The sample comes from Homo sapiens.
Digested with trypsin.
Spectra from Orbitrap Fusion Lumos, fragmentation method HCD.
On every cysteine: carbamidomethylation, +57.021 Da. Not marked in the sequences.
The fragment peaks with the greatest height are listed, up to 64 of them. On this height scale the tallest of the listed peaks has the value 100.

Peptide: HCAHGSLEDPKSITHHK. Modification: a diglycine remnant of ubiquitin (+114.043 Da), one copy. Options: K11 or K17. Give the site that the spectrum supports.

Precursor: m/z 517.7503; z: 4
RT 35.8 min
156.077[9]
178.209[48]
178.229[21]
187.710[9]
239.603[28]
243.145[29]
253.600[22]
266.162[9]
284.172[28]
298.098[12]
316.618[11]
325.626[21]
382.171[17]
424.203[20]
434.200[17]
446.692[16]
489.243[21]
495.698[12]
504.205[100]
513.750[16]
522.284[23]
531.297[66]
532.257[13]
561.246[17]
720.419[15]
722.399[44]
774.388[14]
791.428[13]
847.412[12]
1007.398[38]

With the modification at K11, the peptide reads HCAHGSLEDPK(+114.04)SITHHK. On the basis of y2 at 284.172 and y6 at 722.399, the site that fits is K11, not K17.

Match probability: 0.99
Assignments:
504.21,b9^2
531.30,y8^2
722.40,y6
1007.40,b9
284.17,y2
522.28,y4
253.60,b4^2
325.63,b6^2
382.17,b7^2
446.69,b8^2
298.10,b2
316.62,b6-H2O^2
266.16,y2-H2O